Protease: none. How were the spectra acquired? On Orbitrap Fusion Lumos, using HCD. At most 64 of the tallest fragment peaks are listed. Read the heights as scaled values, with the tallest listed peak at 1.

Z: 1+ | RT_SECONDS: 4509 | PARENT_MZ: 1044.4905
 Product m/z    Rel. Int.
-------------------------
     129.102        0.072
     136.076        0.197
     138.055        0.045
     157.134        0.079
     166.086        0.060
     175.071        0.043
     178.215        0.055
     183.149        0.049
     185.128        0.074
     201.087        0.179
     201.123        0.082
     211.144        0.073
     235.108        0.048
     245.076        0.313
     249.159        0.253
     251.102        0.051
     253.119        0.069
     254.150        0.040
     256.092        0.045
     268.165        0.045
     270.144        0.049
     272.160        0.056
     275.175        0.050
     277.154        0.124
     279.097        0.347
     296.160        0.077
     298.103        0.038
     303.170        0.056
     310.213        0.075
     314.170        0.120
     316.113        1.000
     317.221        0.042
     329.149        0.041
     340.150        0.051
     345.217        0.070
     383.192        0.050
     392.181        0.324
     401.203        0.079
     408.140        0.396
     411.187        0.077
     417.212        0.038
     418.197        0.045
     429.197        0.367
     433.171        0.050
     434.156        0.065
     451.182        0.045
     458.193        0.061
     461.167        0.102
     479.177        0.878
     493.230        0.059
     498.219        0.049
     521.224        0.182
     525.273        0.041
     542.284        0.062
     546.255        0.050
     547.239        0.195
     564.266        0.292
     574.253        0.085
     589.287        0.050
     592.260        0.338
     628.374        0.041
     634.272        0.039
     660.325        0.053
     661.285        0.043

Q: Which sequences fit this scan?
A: IYDEAISSF
Conf.: 99%

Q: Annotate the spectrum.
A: internal DEA at 316.113; internal YDEA at 479.177; internal YDE at 408.140; internal DEAI at 429.197; b5 at 592.260; b3 at 392.181; a5 at 564.266; a2 at 249.159; Imm-Y at 136.076; b4 at 521.224; b2 at 277.154; internal EAI at 314.170; b5-H2O at 574.253; internal EAIS at 401.203; internal EAI-H2O at 296.160; y2 at 253.119; y1 at 166.086; a4 at 493.230; internal AIS at 272.160; y3 at 340.150; y2-H2O at 235.108; internal AIS-H2O at 254.150; internal DEA-H2O at 298.103

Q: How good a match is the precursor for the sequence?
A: Calculation gives m/z 1044.4884, hence an error of +2.0 ppm.

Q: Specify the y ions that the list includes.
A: y1, y2 and y3.